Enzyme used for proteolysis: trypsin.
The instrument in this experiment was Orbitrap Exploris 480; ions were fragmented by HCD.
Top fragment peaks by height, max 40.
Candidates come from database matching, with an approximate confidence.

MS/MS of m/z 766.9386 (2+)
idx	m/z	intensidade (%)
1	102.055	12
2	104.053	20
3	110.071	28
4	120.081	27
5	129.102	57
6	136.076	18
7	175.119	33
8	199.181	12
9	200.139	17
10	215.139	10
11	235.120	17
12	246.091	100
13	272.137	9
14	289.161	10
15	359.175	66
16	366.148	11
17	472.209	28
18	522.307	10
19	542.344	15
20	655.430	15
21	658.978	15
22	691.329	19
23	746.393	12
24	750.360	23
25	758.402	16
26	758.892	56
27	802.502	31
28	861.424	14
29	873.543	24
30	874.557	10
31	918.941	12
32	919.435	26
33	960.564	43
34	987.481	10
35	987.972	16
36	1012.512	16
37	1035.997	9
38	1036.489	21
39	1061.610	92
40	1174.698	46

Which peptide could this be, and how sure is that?
* MNIITSAFLAARPK | 99%

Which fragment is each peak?
246.091 [b_2], 1061.610 [y_10], 359.175 [b_3], 129.102 [y_1-H2O], 1174.698 [y_11], 960.564 [y_9], 802.502 [y_7], 120.081 [immonium F], 873.543 [y_8], 104.053 [immonium M], 542.344 [y_5], 655.430 [y_6], 861.424 [b_8-NH3], 215.139 [IT internal], 522.307 [y_10-H2O(2+)]

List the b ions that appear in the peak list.
b2 and b3.